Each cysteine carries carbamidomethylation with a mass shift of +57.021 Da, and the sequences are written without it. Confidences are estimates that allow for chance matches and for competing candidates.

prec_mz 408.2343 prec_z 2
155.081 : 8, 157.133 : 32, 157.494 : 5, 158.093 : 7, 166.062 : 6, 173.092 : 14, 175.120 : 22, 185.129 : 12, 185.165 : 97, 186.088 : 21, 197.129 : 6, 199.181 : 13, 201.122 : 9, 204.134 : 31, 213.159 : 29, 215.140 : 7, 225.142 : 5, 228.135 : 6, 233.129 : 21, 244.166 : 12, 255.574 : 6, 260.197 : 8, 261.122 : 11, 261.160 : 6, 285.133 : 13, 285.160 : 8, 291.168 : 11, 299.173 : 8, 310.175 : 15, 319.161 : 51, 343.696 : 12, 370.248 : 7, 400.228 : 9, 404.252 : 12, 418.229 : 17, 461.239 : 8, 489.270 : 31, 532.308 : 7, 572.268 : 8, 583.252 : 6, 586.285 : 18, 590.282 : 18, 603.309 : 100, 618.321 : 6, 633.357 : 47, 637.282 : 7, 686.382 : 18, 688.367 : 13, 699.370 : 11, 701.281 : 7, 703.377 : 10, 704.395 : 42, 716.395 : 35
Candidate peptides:
- VLNAVDGK (0.99)
Modifications: none; Molecular formula: C35H62N10O12; Theoretical neutral mass: 814.4549 Da; Error: -1.0 ppm; Share of listed intensity explained: 50%; Species: Aquifex aeolicus; Order taken from the database: G7-K8
Labelled peaks:
| m/z | ion |
|---|---|
| 204.134 | y2+ |
| 319.161 | y3+ |
| 418.229 | y4+ |
| 489.270 | y5+ |
| 603.309 | y6+ |
| 716.395 | y7+ |
| 213.159 | b2+ |
| 586.285 | y6-NH3+ |
| 699.370 | y7-NH3+ |
| 310.175 | b3-NH3+ |
| 185.165 | a2+ |
| 158.093 | int NA-CO |
| 186.088 | int NA |
| 228.135 | int LN |
| 299.173 | int LNA |

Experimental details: The sample was sourced from Aquifex aeolicus. Recorded for this sample: strain: VF5; material: cells; medium: SME mineral medium with thiosulfate under H2/CO2; time: late exponential phase; extract: total protein extract (5% SDS), S-Trap digestion. Protein digestion was performed with trypsin. Acquisition: HCD on Q Exactive.